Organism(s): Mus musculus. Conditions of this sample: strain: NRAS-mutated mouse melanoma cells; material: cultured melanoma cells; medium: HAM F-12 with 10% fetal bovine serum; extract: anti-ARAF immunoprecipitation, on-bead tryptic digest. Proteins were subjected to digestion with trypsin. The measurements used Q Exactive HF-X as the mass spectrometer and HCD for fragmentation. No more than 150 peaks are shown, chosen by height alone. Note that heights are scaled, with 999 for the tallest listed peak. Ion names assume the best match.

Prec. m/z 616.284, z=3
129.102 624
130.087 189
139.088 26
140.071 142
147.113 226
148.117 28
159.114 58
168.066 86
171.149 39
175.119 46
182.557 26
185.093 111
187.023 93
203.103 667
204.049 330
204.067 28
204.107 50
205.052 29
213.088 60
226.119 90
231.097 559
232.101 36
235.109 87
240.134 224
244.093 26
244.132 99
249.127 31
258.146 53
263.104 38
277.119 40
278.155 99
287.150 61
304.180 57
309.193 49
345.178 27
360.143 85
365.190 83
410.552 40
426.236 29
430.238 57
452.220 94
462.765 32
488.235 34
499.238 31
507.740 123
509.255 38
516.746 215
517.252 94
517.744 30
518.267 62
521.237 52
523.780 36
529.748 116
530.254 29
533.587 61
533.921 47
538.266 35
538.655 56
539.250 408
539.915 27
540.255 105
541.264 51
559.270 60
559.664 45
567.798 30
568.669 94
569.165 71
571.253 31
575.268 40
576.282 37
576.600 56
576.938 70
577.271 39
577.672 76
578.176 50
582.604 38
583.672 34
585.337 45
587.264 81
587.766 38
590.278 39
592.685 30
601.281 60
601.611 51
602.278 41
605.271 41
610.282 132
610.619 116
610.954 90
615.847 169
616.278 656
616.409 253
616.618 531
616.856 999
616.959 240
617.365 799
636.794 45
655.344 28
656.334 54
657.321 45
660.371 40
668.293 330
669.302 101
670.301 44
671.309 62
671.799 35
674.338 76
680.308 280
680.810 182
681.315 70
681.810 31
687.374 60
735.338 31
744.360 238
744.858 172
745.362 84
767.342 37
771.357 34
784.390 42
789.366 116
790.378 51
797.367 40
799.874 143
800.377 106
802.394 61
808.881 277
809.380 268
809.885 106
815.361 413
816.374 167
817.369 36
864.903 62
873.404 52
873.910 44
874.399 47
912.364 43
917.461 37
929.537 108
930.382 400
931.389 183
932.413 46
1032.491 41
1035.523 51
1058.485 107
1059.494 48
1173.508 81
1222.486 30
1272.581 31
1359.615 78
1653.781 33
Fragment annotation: 147.113 -> y1 +K; 278.155 -> y2 +M; 365.190 -> y3 +S; 452.220 -> y4 +S; 539.250 -> y5 +S; 668.293 -> y6 +E; 815.361 -> y7 +F; 930.382 -> y8 +D; 1058.485 -> y9 +K; 529.748 -> y9 2+; 1173.508 -> y10 +D; 587.264 -> y10 2+; 1272.581 -> y11 +V; 636.794 -> y11 2+; 1359.615 -> y12 +S; 680.308 -> y12 2+; 744.360 -> y13 2+ +K; 808.881 -> y14 2+ +E; 873.404 -> y15 2+ +E; 582.604 -> y15 3+; 231.097 -> b2 +TE; 360.143 -> b3 +E; 488.235 -> b4 +K; 575.268 -> b5 +S; 674.338 -> b6 +V; 789.366 -> b7 +D; 917.461 -> b8 +K; 1032.491 -> b9 +D; 516.746 -> b9 2+; 590.278 -> b10 2+ +F; 129.102 -> y1-H2O; 130.087 -> y1-NH3; 521.237 -> y5-H2O; 912.364 -> y8-H2O; 671.309 -> y12-H2O 2+; 671.799 -> y12-NH3 2+; 799.874 -> y14-H2O 2+; 864.903 -> y15-NH3 2+; 213.088 -> b2-H2O; 656.334 -> b6-H2O; 657.321 -> b6-NH3; 771.357 -> b7-H2O; 507.740 -> b9-H2O 2+; 203.103 -> a2; 610.282 -> parent-H2O 3+; 235.109 -> int DF-CO; 240.134 -> int EK-H2O; 244.132 -> int DK; 258.146 -> int EK; 263.104 -> int DF; 277.119 -> int FE; 345.178 -> int EKS; 148.117 -> y1 13C; 204.107 -> a2 13C; 232.101 -> b2 13C; 517.252 -> b9 2+ 13C; 530.254 -> y9 2+ 13C; 540.255 -> y5 13C; 587.766 -> y10 2+ 13C; 610.619 -> parent-H2O 3+ 13C; 610.954 -> parent-H2O 3+ 13C2; 669.302 -> y6 13C; 670.301 -> y6 13C2; 680.810 -> y12 2+ 13C; 681.315 -> y12 2+ 13C2; 744.858 -> y13 2+ 13C; 745.362 -> y13 2+ 13C2; 800.377 -> y14-H2O 2+ 13C; 809.380 -> y14 2+ 13C; 809.885 -> y14 2+ 13C2; 873.910 -> y15 2+ 13C; 931.389 -> y8 13C; 1059.494 -> y9 13C
Ranked matches:
1) TEEKSVDKDFESSSMK (prob. 99%)
Share of listed intensity explained: 56%; Bond coverage: 15 of 15; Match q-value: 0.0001; Species: Mus musculus; Measured neutral mass: 1845.830 Da; Order not shown by the fragments: none